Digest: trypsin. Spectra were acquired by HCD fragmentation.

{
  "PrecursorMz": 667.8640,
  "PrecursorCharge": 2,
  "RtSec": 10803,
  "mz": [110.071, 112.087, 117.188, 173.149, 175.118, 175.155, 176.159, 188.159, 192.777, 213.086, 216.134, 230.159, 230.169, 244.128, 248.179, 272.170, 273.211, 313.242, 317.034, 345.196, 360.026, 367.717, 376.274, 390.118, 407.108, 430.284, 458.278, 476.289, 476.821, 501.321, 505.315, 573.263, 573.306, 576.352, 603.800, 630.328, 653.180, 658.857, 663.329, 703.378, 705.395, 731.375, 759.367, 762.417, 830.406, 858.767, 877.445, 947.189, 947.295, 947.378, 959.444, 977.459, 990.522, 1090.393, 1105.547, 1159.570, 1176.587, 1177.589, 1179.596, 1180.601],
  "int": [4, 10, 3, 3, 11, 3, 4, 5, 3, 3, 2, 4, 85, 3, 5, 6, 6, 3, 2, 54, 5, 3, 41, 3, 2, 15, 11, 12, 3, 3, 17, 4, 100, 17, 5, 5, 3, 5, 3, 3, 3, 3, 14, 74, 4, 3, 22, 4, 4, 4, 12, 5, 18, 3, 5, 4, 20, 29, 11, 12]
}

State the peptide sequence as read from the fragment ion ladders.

The precursor's neutral mass is 1333.713 Da, given m/z 667.8640 and charge 2+.

Take water plus a proton (19.018) as the start and read the y series from the C-terminus:
y1 376.274: +357.256 = K(+229.16)
y2 505.315: +129.041 = E
y3 576.352: +71.037 = A
y4 705.395: +129.043 = E
y5 762.417: +57.022 = G
y6 877.445: +115.028 = maybe D
y7 990.522: +113.077 = L/I
Remaining mass between the last y ion and MH+: 344.20 = D with the terminal +229.16

b ladder (N-terminus first), start = proton (1.007):
b1 345.196: +344.189 = D with the terminal +229.16
b2 458.278: +113.082 = L/I
b3 573.306: +115.028 = maybe D
b4 630.328: +57.022 = G
b5 759.367: +129.039 = E
b6 830.406: +71.039 = A
b7 959.444: +129.038 = E
(MH+ - H2O) less the final b ion: 357.27 = K(+229.16)

The steps fix [+229.1629]-DL<gap 115.028>GEAEK[+229.1629], where a mass stands for residues that they leave open. Read L as L or I.

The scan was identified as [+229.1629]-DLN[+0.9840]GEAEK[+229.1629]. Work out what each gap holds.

Gap 115.028 -> N[+0.9840] (115.027)
Peptide mass: 1333.713 Da (calculated).

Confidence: 99%
Peak assignments: 573.306 -> b3 | 230.169 -> whole tag | 762.417 -> y5 | 345.196 -> b1 | 376.274 -> y1 | 877.445 -> y6 | 990.522 -> y7 | 505.315 -> y2 | 576.352 -> y3 | 430.284 -> a2 | 759.367 -> b5 | 959.444 -> b7 | 458.278 -> b2 | 658.857 -> precursor-H2O(2+) | 630.328 -> b4 | 830.406 -> b6 | 731.375 -> a5 | 705.395 -> y4